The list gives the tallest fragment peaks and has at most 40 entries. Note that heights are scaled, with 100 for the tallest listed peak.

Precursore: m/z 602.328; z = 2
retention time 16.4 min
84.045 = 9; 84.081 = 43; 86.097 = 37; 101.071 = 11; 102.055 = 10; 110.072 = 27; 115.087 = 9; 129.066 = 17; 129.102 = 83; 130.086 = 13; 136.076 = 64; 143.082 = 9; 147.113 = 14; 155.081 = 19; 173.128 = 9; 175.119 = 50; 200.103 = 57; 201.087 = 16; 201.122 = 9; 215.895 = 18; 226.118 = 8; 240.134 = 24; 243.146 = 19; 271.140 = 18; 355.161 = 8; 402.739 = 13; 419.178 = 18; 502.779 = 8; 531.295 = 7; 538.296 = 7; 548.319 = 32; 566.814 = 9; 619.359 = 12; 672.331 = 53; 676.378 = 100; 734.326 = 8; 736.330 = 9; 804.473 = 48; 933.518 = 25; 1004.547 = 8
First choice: AGAAEKGAPLYR
Confidence: 99%
Modifications: none; Chemical formula: C53H86N16O16; Calculated mass: 1202.6408 Da; Backbone bonds with an ion: 9 of 11; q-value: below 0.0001; Protein: Enolase (EmuJ_000514200, A0A068Y6F2); Species: Echinococcus multilocularis
Annotation: y6 (676.378); Y immonium (136.076); b3 (200.103); y1 (175.119); y7 (804.473); K-NH3 immonium (84.081); L/I immonium (86.097); y4 (548.319); y8 (933.518); a4 (243.146); b4 (271.140); b2 (129.066); internal-AE (201.087); y7^2 (402.739); y5 (619.359); a2 (101.071); E immonium (102.055); internal-AA (143.082); y11^2 (566.814); internal-AA-CO (115.087); E-H2O immonium (84.045); y9 (1004.547); y9^2 (502.779); internal-GAP (226.118); y10^2 (538.296); y4-NH3 (531.295)

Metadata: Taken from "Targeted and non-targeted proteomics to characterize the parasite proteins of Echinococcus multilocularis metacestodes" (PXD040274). Taxonomy: Echinococcus multilocularis. Recorded for this sample: material: metacestode vesicle tissue; method: nanoLC C18, Q Exactive, data-dependent label-free. Proteins were cut into peptides with trypsin. Frag. method: HCD.